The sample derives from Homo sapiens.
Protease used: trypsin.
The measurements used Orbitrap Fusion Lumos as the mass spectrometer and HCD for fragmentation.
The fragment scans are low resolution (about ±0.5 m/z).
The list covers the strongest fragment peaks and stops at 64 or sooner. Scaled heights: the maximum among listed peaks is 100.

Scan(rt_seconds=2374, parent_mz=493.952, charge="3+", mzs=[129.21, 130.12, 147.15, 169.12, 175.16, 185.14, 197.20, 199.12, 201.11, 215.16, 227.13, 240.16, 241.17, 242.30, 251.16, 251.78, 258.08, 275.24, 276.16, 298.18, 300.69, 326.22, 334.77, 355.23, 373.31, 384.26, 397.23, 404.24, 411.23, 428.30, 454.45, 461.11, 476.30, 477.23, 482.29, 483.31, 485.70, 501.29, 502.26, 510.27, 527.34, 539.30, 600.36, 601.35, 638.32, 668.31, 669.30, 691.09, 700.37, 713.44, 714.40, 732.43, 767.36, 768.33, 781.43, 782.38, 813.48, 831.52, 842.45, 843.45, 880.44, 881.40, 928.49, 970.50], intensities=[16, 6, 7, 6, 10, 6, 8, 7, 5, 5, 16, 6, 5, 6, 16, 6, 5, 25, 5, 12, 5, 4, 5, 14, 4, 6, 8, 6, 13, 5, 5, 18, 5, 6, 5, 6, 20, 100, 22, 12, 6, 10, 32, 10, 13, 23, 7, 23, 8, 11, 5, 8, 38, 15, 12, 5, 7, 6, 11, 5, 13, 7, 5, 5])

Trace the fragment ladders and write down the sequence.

Converting the precursor at m/z 493.952 (3+) to neutral mass gives 1478.834 Da.

Here is the y series, read from the C-terminus and starting from water plus a proton (19.018):
y1 147.15: +128.13 = K/Q
y2 275.24: +128.09 = K/Q
y3 404.24: +129.00 = E
y4 501.29: +97.05 = P
y5 600.36: +99.07 = V
y6 713.44: +113.08 = L/I
y7 842.45: +129.01 = E
y8 970.50: +128.05 = K/Q
Remainder from the last y ion to MH+: 509.34 = a stretch of undetermined residues

With a proton (1.007) as the starting point, the b ladder from the N-terminus reads:
b2 197.20: +196.19 = a gap (could be P + V, in either order)
b3 326.22: +129.02 = E
b4 397.23: +71.01 = A
b5 510.27: +113.04 = L/I
b6 638.32: +128.05 = K/Q
b7 767.36: +129.04 = E
b8 880.44: +113.08 = L/I

These steps get as far as (196.19 Da)EAL(K/Q)ELVPE(K/Q)(K/Q), leaving the gaps open. L stands for leucine or isoleucine, which have the same mass.

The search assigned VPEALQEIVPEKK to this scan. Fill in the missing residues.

Gap 196.19 -> VP (196.121)
Total: 1478.834 Da calculated, 1478.834 Da from the precursor.

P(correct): 99%
Interpreted peaks:
* 501.29 = y4
* 767.36 = b7
* 600.36 = y5
* 275.24 = y2
* 691.09 = y12^2+
* 502.26 = y4 iso1
* 485.70 = y8^2+
* 461.11 = y12^3+
* 251.16 = y4^2+
* 768.33 = b7 iso1
* 880.44 = b8
* 638.32 = b6
* 298.18 = a3
* 510.27 = b5
* 842.45 = y7
* 713.44 = y6
* 539.30 = b10^2+
* 601.35 = y5 iso1
* 397.23 = b4
* 197.20 = b2
* 881.40 = b8 iso1
* 147.15 = y1
* 169.12 = a2
* 483.31 = y4-18
* 384.26 = b7^2+
* 404.24 = y3
* 300.69 = y5^2+
* 714.40 = y6 iso1
* 970.50 = y8
* 843.45 = y7 iso1
* 326.22 = b3